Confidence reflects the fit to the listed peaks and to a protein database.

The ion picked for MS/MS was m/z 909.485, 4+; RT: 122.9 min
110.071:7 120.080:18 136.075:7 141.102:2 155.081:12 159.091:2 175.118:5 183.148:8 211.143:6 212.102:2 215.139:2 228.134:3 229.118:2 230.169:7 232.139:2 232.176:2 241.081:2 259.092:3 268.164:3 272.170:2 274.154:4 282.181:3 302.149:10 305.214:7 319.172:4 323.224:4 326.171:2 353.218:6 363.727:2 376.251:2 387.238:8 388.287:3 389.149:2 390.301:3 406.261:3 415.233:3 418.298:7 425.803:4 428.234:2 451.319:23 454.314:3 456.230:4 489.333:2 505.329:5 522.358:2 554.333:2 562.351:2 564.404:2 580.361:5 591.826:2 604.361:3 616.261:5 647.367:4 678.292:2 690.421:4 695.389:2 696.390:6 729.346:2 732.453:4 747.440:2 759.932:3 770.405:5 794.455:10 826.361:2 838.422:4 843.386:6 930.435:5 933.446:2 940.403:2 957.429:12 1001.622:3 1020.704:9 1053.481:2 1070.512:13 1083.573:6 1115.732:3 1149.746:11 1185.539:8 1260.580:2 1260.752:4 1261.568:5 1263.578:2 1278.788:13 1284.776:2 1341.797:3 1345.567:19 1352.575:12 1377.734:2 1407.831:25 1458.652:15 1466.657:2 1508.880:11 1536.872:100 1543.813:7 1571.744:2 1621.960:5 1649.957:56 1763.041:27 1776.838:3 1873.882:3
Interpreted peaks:
y1 +R	175.118
y2 +G	232.139
y3 +S	319.172
y4 +H	456.230
y5 +C[Carbamidomethyl]	616.261
y6 +L	729.346
y7 +N	843.386
y8 +N	957.429
y9 +L	1070.512
y10 +D	1185.539
y11 +C[Carbamidomethyl]	1345.567
y12 +L	1458.652
y13 +I	1571.744
b1 +[TMTpro]-L	418.298
b2(2+) +K[TMTpro]	425.803
b3(2+) +G	454.314
b4 +I	1020.704
b5 +E	1149.746
b6 +E	1278.788
b7 +E	1407.831
b8 +E	1536.872
b9 +I	1649.957
b10 +L	1763.041
y3-NH3	302.149
y7-NH3	826.361
y8-NH3	940.403
y9-NH3	1053.481
b8-H2O(2+)	759.932
a1	390.301
a8	1508.880
a9	1621.960
int. PG	155.081
int. LP-CO	183.148
int. LP	211.143
int. LN	228.134
int. DL	229.118
int. EE-H2O	241.081
int. EE	259.092
int. LPG	268.164
int. LC[Carbamidomethyl]D	389.149
int. LPGF	415.233
int. K[TMTpro]GIE	732.453
imm(H)	110.071
imm(F)	120.080
whole tag	305.214
Proposed peptides:
#1 [TMTpro]-LK[TMTpro]GIEEEEILPGFILC[Carbamidomethyl]DLNNLC[Carbamidomethyl]HSGR	high
PTMs: a TMTpro tag on the N-terminus, a TMTpro tag on K2, carbamidomethylation on C16 and carbamidomethylation on C22
Elemental formula: C147[13C]14H262N38[15N]4O48S2
Intensity explained: 68%
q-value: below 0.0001
From protein: Eukaryotic peptide chain release factor GTP-binding subunit ERF3A (Gspt1, Q8R050)
Location: 503-528
Neutral mass: 3633.911 Da
Stretches of unproven order: P11-F13

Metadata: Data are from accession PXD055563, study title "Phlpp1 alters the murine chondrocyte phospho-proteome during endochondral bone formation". The sample was sourced from Mus musculus. Sample details: material: chondrocytes; extract: total protein (unenriched); fraction: 09. Protein digestion was performed with trypsin. Which instrument? Orbitrap Fusion Lumos.